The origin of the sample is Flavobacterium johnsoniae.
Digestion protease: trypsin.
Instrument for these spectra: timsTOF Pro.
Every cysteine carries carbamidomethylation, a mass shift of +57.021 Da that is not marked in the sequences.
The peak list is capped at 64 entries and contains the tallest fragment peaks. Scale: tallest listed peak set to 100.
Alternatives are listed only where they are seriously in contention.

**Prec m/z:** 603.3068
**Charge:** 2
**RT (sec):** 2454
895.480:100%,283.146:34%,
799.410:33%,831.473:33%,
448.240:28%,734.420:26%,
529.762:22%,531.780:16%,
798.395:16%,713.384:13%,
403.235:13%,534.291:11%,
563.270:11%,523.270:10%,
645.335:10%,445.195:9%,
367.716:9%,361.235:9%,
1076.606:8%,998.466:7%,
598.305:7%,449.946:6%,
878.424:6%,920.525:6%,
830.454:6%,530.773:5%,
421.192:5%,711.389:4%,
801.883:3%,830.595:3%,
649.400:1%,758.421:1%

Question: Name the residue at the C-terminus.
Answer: R (arginine).

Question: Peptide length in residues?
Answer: Length: 9 residues.

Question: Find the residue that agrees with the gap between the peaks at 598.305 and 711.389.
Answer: Gap of 113.084 observed, consistent with residue mass 113.084 for leucine or isoleucine (L/I).

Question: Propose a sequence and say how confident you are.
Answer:
  FYPSLM[Oxidation]YLR (0.98)

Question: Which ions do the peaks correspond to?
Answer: a_2 = 283.146, y_7^2 = 448.240, y_4 = 598.305, y_5 = 711.389, y_6-CH4SO = 734.420, y_7-CH4SO = 831.473, y_7 = 895.480

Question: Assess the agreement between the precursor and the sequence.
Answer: The calculated m/z comes out at 603.3048, for an error of +3.3 ppm.

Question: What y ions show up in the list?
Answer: y4, y5 and y7.

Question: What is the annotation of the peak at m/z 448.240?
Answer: Peak at m/z 448.240, assigned y_7^2: the last 7 residues (PSLMYLR), charge 2+.

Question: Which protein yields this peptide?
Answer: DUF3570 domain-containing protein (Fjoh_3759, A5FDE8), residues 119 to 127.